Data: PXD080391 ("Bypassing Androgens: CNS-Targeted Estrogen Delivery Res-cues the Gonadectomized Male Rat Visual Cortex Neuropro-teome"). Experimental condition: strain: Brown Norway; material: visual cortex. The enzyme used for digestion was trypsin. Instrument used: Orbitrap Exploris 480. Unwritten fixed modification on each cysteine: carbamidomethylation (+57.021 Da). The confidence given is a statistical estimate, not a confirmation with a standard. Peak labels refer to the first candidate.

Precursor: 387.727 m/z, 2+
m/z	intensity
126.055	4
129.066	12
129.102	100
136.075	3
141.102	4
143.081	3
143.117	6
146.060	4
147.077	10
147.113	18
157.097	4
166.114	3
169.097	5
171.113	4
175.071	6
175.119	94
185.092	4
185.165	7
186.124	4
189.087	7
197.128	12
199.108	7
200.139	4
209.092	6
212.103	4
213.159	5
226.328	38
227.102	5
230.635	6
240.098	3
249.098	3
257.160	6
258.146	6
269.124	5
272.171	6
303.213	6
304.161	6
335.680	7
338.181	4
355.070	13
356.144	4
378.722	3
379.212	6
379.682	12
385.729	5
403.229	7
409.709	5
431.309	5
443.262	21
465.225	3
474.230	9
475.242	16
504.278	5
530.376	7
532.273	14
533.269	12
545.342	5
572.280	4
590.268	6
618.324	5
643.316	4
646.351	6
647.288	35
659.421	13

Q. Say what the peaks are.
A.
| m/z | ion |
|---|---|
| 175.119 | y(1) +R |
| 304.161 | y(2) +E |
| 533.269 | y(5) +AGT |
| 646.351 | y(6) +L |
| 378.722 | precursor-H2O++ |
| 379.212 | precursor-NH3++ |

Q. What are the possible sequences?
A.
1. KLAGTER [0.90]

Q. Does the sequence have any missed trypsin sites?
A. Missed sites: 1, after K1.

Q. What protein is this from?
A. Spectrin beta chain, non-erythrocytic 2 (Sptbn2, Q9QWN8), residues 1000 to 1006.

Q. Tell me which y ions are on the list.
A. y1, y2, y5 and y6.

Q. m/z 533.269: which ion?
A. The signal at m/z 533.269 is annotated y(5): the last 5 residues (AGTER), charge 1+.